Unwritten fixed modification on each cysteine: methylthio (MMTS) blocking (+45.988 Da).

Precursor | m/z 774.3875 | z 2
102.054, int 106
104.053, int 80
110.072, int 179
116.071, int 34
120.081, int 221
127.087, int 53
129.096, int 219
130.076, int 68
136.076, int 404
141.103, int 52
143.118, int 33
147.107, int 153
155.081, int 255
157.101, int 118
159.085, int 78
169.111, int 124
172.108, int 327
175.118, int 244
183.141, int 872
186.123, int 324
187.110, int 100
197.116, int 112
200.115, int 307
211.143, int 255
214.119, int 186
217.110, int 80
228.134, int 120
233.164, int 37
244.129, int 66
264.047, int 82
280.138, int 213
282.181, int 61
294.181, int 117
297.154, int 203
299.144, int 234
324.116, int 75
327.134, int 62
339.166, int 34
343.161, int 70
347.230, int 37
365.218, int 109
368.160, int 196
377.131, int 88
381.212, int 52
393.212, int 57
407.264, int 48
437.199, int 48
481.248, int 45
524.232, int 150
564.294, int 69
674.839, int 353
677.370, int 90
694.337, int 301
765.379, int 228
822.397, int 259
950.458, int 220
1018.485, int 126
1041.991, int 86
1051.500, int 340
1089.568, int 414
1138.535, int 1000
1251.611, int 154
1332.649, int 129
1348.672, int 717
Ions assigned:
y1 +R	175.118
y2 +C	324.116
y3 +L	437.199
y4 +S	524.232
y6 +GL	694.337
y7 +Q	822.397
y8 +Q	950.458
y9 +T	1051.500
y10 +S	1138.535
y11 +I	1251.611
y12 +P	1348.672
y12++	674.839
b3 +QAP	297.154
b4-NH3	393.212
a2	172.108
p-H2O++	765.379
internal PI	211.143
internal API	282.181
Best match: QAPISTQQGLSLCR
Confidence: secure, 99%
Modifications: only the fixed ones | Elemental formula: C63H110N20O21S2 | Theoretical neutral mass: 1546.7596 Da | Precursor mass error: +0.6 ppm | Bonds covered: 11 of 13 | Protein: Rho-related GTP-binding protein RhoG (RHOG, R4GMA6) | Protein positions: 291-304 | Protein's organism: Gallus gallus | Precursor neutral mass: 1546.760 Da | Peptide ends: one end was not made by the enzyme

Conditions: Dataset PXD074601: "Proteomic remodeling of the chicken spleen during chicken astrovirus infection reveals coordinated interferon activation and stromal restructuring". organism=Gallus gallus. The proteins were cleaved with trypsin. Spectra from Q Exactive.